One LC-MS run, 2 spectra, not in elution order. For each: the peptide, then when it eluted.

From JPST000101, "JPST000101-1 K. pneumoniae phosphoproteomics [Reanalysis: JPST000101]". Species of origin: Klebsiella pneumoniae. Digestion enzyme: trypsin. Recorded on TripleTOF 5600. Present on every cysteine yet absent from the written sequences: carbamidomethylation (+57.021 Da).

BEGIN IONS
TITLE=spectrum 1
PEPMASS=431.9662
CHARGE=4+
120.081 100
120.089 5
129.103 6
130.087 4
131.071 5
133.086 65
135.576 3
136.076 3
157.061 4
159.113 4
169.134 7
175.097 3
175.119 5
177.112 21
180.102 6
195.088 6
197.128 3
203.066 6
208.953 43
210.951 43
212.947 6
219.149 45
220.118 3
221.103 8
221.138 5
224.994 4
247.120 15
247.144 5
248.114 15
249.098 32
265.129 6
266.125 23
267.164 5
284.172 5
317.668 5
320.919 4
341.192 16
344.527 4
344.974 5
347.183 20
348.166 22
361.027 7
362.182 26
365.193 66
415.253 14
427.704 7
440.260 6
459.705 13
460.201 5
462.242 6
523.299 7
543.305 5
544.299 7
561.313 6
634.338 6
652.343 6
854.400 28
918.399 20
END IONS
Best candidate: QHVPVFVSDEM[Oxidation]VGHK [0.99]
Assignments: 120.081 = imm. F, 129.103 = y1-18, 130.087 = y1-17, 169.134 = int VP-28, 195.088 = int GH, 197.128 = int VP, 203.066 = int SD, 219.149 = int VF-28, 247.144 = int VF, 248.114 = b2-18, 249.098 = b2-17, 266.125 = b2, 284.172 = y2, 341.192 = y3, 347.183 = b3-18, 348.166 = b3-17, 365.193 = b3, 427.704 = prec-17^4, 440.260 = y4, 459.705 = y8^2, 462.242 = b4, 523.299 = y5-64, 543.305 = b5-18, 561.313 = b5, 652.343 = y6-64, 854.400 = y8-64, 918.399 = y8
Recorded at 36.7 min

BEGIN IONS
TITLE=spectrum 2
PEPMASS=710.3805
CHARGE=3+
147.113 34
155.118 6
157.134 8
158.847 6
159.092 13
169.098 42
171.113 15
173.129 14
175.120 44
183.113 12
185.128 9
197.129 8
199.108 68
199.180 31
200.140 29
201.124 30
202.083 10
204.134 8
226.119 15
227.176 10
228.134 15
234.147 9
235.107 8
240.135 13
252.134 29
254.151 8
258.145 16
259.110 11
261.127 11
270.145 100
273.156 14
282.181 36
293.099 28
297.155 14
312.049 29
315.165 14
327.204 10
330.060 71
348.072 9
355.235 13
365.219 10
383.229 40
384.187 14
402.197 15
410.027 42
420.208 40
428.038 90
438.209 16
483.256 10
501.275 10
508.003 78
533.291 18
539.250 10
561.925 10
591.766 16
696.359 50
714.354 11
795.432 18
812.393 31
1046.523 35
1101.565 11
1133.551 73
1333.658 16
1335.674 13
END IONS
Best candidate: TPALLSGGVTVSGGHVYIGSEK [0.99]
Assignments: 147.113 = y1, 171.113 = a2, 199.108 = b2, 202.083 = int SGG, 252.134 = b3-18, 258.145 = y2-18, 270.145 = b3, 282.181 = int PAL, 315.165 = int LSGG, 355.235 = a4, 365.219 = b4-18, 383.229 = b4, 402.197 = y4-18, 420.208 = y4, 533.291 = y5, 696.359 = y6, 795.432 = y7, 1046.523 = y10, 1133.551 = y11, 1333.658 = y13
Recorded at 52.9 min